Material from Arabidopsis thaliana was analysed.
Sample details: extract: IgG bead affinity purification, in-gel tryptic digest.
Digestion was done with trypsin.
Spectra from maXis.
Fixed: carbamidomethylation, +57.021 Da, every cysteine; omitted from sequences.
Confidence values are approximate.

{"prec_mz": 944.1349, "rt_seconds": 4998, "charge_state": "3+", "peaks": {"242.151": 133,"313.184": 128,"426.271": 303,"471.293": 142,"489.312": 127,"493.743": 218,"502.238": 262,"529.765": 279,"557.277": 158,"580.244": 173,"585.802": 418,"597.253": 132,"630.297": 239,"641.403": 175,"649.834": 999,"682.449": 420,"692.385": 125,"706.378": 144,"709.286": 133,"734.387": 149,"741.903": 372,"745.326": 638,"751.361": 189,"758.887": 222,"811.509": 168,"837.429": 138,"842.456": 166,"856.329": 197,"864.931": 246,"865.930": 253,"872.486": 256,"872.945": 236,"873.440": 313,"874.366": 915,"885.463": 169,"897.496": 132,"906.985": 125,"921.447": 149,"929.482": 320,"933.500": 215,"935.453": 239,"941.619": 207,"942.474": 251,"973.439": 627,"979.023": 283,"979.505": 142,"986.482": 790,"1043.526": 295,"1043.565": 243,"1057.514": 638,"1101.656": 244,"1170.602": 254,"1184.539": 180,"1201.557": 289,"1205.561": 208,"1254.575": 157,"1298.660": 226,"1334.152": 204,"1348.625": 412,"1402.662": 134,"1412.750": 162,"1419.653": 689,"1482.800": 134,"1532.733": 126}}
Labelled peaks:
y4 502.24
y6 +NE 745.33
y7 +E 874.37
y8 +V 973.44
y10 +DL 1201.56
y11 +F 1348.63
y12 +A 1419.65
y13 +I 1532.73
y17 2+ 979.51
b9 986.48
b9 2+ 493.74
b10 +A 1057.51
b11 +L 1170.60
b11 2+ 585.80
b12 +Q 1298.66
b12 2+ 649.83
b13 2+ +I 706.38
b14 +A 1482.80
b14 2+ 741.90
b16 2+ +FD 872.95
b17 2+ +L 929.48
b18 2+ +V 979.02
b19 2+ +E 1043.53
y10-NH3 1184.54
internal-LQ 242.15
internal-LALQ 426.27
b16 2+ M+1 873.44
Sequence: SENKDDALLALQIAFDLVENEHQAF
Est. probability: 99%
Modifications: none; Chemical formula: C125H192N32O43; Calculated mass: 2829.3821 Da; Precursor mass error: +0.3 ppm; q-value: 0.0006; Observed mass: 2829.383 Da